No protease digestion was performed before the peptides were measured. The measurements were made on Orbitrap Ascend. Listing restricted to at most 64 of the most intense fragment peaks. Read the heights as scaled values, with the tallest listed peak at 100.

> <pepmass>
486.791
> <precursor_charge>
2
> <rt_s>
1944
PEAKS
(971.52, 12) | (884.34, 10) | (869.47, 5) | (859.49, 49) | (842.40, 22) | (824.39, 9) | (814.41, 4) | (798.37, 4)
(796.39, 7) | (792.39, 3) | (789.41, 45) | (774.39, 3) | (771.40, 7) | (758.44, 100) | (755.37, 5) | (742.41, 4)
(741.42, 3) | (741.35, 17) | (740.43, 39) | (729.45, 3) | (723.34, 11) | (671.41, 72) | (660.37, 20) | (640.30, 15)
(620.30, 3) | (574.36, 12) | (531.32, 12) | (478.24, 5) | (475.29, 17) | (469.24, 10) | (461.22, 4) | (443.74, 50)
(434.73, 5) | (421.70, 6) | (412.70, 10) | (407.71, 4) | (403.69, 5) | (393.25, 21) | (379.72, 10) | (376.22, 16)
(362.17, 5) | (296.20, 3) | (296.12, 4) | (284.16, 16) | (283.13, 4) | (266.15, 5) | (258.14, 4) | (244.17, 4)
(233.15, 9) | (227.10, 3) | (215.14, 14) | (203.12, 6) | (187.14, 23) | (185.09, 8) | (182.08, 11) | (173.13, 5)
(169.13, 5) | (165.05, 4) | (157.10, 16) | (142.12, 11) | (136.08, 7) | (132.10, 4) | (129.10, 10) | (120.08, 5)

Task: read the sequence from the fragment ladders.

The precursor, m/z 486.791 with charge state 2+, has neutral mass 971.567 Da.

y series, read from the C-terminus, starting from water plus a proton (19.018):
y 376.22: +357.20 = residues left unassigned
y 475.29: +99.07 = V
y 574.36: +99.07 = V
y 671.41: +97.05 = P
y 758.44: +87.03 = S
y 859.49: +101.05 = T
Going from the last y ion to the whole peptide (MH+): 113.08 = L/I

These singly charged ions give only part of the sequence: LTSPVV<357.20>. I and L are not distinguished.

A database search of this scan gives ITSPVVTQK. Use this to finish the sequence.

Gap 357.20 -> TQK (357.201)
Calculated mass 971.565 Da; observed 971.567 Da.

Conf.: firm
Peak assignments: 758.44 [y7] | 671.41 [y6] | 859.49 [y8] | 740.43 [y7-H2O] | 187.14 [a2] | 475.29 [y4] | 376.22 [y3] | 284.16 [b3-H2O] | 215.14 [b2] | 574.36 [y5] | 129.10 [y1-H2O] | 379.72 [y7^2] | 258.14 [y2-NH3] | 296.20 [internal-PVV]
Probable co-eluting peptide: SPEETRAAL/2 at m/z 487.25, with 132.10 [y1] | 185.09 [b2] | 531.32 [y5] | 660.37 [y6] | 789.41 [y7] | 842.40 [b8]